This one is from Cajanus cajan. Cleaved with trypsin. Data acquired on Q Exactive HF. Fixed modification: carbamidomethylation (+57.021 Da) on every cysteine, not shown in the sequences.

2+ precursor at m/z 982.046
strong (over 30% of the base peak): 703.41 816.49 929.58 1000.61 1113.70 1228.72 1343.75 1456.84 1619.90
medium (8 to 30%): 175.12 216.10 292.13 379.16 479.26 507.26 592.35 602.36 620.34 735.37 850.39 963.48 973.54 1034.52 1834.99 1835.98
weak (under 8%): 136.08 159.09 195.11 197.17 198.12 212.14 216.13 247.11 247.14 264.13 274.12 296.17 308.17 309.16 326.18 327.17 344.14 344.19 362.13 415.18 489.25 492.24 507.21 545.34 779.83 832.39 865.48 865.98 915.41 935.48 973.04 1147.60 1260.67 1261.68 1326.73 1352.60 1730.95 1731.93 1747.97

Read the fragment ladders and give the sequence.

Precursor m/z = 982.046, charge = 2+, neutral mass = 1962.077 Da.

Take water plus a proton (19.018) as the start and read the y series from the C-terminus:
y1 175.12: +156.10 = R
y(n) 545.34: +370.22 = an unassigned stretch
y(n) 602.36: +57.02 = G
y(n) 703.41: +101.05 = T
y(n) 816.49: +113.08 = L/I
y(n) 929.58: +113.09 = L/I
y(n) 1000.61: +71.03 = A
y(n) 1113.70: +113.09 = L/I
y(n) 1228.72: +115.02 = D
y(n) 1343.75: +115.03 = D
y(n) 1456.84: +113.09 = L/I
y(n) 1619.90: +163.06 = Y
y(n) 1747.97: +128.07 = Q
y(n) 1834.99: +87.02 = S
Between the last y ion and the whole peptide (MH+): 128.09 = K

b fragments, read from the N-terminus, starting with one proton (1.007):
b2 216.13: +215.12 = a gap consistent with K + S
b3 344.19: +128.06 = Q
b4 507.26: +163.07 = Y
b5 620.34: +113.08 = L/I
b6 735.37: +115.03 = D
b7 850.39: +115.02 = D
b8 963.48: +113.09 = L/I
b9 1034.52: +71.04 = A
b10 1147.60: +113.08 = L/I

Combined: KSQYLDDLALLTG[gap 370.22]R. These steps give only the mass of each gap. Leu and Ile weigh the same, so both are written L.

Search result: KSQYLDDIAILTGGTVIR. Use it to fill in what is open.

370.22: GTVI, 370.222 by calculation
Its calculated mass is 1962.079 Da, and the precursor gives 1962.077.

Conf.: very strong, 99%
Fragment matches: y1+ at 175.12; y5+ at 545.34; y6+ at 602.36; y7+ at 703.41; y8+ at 816.49; y9+ at 929.58; y10+ at 1000.61; y11+ at 1113.70; y12+ at 1228.72; y13+ at 1343.75; y14+ at 1456.84; y15+ at 1619.90; y16+ at 1747.97; y17+ at 1834.99; b2+ at 216.13; b3+ at 344.19; b4+ at 507.26; b5+ at 620.34; b6+ at 735.37; b7+ at 850.39; b8+ at 963.48; b9+ at 1034.52; b10+ at 1147.60; y13-NH3+ at 1326.73; y16-H2O++ at 865.48; b2-H2O+ at 198.12; b3-H2O+ at 326.18; b3-NH3+ at 327.17; b4-H2O+ at 489.25; b7-H2O+ at 832.39; a4+ at 479.26; a5+ at 592.35; a8+ at 935.48; prec-H2O++ at 973.04; prec-NH3++ at 973.54; int SQ at 216.10; int QY-CO at 264.13; int QY at 292.13; int LDD at 344.14; int SQY at 379.16; int DDIA at 415.18; int SQYL at 492.24; int YLDD at 507.21; imm. Y at 136.08; y16-H2O++ M+1 at 865.98; y17+ M+1 at 1835.98